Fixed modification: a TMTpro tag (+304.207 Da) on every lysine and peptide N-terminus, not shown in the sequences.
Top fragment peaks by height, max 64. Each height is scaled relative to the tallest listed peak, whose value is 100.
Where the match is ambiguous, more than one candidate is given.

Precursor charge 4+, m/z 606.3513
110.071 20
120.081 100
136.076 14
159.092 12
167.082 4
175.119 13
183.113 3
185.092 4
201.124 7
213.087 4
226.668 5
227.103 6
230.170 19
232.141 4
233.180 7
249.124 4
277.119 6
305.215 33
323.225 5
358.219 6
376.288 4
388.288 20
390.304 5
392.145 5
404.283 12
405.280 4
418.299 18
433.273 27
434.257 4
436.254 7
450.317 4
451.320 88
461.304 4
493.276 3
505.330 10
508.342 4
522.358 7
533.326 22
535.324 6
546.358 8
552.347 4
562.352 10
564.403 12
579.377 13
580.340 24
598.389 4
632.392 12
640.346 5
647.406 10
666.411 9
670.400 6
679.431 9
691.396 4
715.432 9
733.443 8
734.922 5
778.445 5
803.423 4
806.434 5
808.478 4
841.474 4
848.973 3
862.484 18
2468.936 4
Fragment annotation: imm. F (120.081) | whole tag (305.215) | a1 (390.304) | b1 (418.299) | y1 (451.320) | b2 (546.358) | y2-NH3 (562.352) | y2 (579.377) | b3 (647.406) | b6^2 (670.400) | internal KEE (691.396) | b7^2 (734.922) | b4 (778.445) | y4 (841.474) | b9^2 (848.973)
Assignment: LQTMKEELDFQK, near certain
Calculated monoisotopic mass: 2421.3759 Da; Precursor error: +0.1 ppm; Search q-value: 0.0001; Residues the ladder does not order: K5-E6

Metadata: Sample from Homo sapiens. Sample conditions: strain: LNCaP; material: nuclear lysate. Protease: trypsin. Note that the data were acquired on Orbitrap Exploris 480 with HCD fragmentation.